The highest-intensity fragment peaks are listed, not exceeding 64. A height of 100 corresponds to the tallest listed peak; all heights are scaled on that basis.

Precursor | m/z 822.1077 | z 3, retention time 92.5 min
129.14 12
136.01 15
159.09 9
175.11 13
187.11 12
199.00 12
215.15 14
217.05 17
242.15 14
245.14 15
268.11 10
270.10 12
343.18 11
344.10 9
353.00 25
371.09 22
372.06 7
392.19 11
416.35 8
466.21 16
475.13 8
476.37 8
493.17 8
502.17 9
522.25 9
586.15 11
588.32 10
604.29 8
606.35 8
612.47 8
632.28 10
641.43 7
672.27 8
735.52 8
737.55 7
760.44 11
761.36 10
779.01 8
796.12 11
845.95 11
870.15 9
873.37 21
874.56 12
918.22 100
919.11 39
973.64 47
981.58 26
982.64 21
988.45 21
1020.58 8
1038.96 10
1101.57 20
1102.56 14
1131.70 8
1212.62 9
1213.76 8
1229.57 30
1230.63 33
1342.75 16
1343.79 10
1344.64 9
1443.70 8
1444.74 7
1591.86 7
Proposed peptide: ESATLQPFFTLQLDIQSEKIR
Estimated confidence: 99%
Modifications: none | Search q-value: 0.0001 | Precursor neutral mass: 2463.301 Da
Peaks accounted for:
mz,ion
175.11,y1
416.35,y3
632.28,y5
760.44,y6
873.37,y7
988.45,y8
1101.57,y9
1229.57,y10
1342.75,y11
672.27,y11++
1443.70,y12
796.12,y13++
918.22,y15++
612.47,y15+++
1038.96,y17++
779.01,y20+++
217.05,b2
502.17,b5
1591.86,b14
1212.62,y10-NH3
199.00,b2-H2O
371.09,b4-H2O
270.10,b3-H2O or y2-H2O
606.35,y10-H2O++ or y15-H2O+++
372.06,b4-H2O M+1
874.56,y7 M+1
1102.56,y9 M+1
1213.76,y10-NH3 M+1
1343.79,y11 M+1
1444.74,y12 M+1

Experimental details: The biological material was derived from Xenopus laevis. Recorded for this sample: material: egg extract; extract: biotinylated H3.3 N-terminal tail peptide pull-down, streptavidin beads. The digesting enzyme was trypsin. Acquired on Orbitrap Fusion with HCD. Fragments were measured at unit resolution, so match them within 0.5 m/z.